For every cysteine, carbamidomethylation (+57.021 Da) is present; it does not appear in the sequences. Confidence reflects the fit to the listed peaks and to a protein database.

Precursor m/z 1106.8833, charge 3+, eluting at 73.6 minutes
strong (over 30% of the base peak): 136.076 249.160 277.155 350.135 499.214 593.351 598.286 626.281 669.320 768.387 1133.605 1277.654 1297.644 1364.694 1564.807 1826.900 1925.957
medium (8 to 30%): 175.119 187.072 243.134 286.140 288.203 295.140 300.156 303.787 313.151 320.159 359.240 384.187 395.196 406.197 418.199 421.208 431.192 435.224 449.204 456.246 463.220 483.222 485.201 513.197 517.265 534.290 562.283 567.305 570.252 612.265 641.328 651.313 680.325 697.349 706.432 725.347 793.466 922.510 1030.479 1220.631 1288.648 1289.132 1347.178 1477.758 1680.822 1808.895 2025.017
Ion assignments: 175.12 y1+ +R, 288.20 y2+ +L, 359.24 y3+ +A, 593.35 y5+ +PH, 706.43 y6+ +L, 793.47 y7+ +S, 922.51 y8+ +E, 1133.61 y10+ +PN, 567.31 y10++, 1220.63 y11+ +S, 1277.65 y12+ +G, 1364.69 y13+ +S, 1477.76 y14+ +L, 1564.81 y15+ +S, 1826.90 y17+ +FD, 1925.96 y18+ +V, 2025.02 y19+ +V, 1297.64 y25++, 1347.18 y26++ +V, 277.16 b2+ +YI, 406.20 b3+ +E, 463.22 b4+ +G, 626.28 b5+ +Y, 725.35 b6+ +V, 1808.90 y17-H2O+, 1288.65 y25-H2O++, 1289.13 y25-NH3++, 249.16 a2+, 435.22 a4+, 598.29 a5+, 697.35 a6+, 187.07 EG internal, 243.13 IE internal, 286.14 DAV internal, 295.14 PSQ-H2O internal, 300.16 IEG internal, 313.15 PSQ internal, 320.16 GYV internal, 350.14 EGY internal, 384.19 PSQA internal, 449.20 EGYV internal, 499.21 PSQAD internal, 570.25 PSQADA internal, 136.08 imm(Y)
Peptide matches:
#1 YIEGYVPSQADAVVFDSLSGSPNESLPHALR [0.99]
Molecular formula: C148H224N38O49; Monoisotopic mass: 3317.6204 Da; Precursor mass error: +2.3 ppm; Intensity explained: 80%; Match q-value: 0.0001; Protein: Elongation factor 1-beta (LOC116294457, A0A6P8HZ19); Observed mass: 3317.628 Da; Specificity: one end was not made by the enzyme; Residues the ladder does not order: Y1-I2, P7-A12, F15-D16, P22-N23, P27-H28

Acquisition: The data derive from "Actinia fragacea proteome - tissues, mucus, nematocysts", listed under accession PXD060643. Organism(s): Actinia fragacea. Sample details: extract: SDT buffer protein extract, trypsin digest. Digestion was done with trypsin. Instrument: Q Exactive HF (fragmentation by HCD).